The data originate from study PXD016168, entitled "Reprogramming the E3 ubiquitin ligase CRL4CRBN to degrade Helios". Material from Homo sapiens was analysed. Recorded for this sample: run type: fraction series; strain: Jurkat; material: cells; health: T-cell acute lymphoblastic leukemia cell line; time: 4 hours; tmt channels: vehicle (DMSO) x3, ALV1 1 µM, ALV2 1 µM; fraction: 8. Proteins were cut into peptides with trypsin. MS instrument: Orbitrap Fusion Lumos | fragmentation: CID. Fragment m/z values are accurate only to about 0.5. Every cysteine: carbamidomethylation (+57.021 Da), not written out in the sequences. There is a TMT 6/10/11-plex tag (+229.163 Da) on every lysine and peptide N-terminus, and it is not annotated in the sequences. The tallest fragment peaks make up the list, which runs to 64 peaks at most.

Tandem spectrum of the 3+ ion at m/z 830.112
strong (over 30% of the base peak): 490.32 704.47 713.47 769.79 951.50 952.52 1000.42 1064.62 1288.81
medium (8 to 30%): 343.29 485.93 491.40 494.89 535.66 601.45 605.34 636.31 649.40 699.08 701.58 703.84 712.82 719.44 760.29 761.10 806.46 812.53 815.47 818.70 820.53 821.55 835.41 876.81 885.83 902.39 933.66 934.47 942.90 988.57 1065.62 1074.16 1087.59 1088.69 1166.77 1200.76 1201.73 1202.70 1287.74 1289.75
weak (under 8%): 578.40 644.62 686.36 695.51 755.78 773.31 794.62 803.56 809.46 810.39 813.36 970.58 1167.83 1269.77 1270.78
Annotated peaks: {"490.32": "y2 +NK", "605.34": "y3 +D", "719.44": "y4 +N", "820.53": "y5 +T", "951.50": "y6 +M", "1064.62": "y7 +L", "1201.73": "y8 +H", "1288.81": "y9 +S", "701.58": "y10²⁺ +L", "794.62": "y12²⁺ +SV", "902.39": "y14²⁺ +SQ", "343.29": "b1 +L", "686.36": "b4 +TQN", "988.57": "b7 +SQS", "1087.59": "b8 +V", "1200.76": "b9 +L", "1287.74": "b10 +S", "644.62": "b10²⁺", "712.82": "b11²⁺ +H", "769.79": "b12²⁺ +L", "885.83": "b14²⁺ +MT", "1000.42": "b16²⁺ +ND", "803.56": "y5-NH3", "970.58": "b7-H2O", "1269.77": "b10-H2O", "821.55": "y5+i", "952.52": "y6+i", "1065.62": "y7+i", "1202.70": "y8+i", "1289.75": "y9+i"}
Match: LTQNSQSVLSHLMTNDNK (99%)
Mods: only the fixed ones | Monoisotopic mass: 2487.3157 Da | Explained intensity: 59% | Taxon: Homo sapiens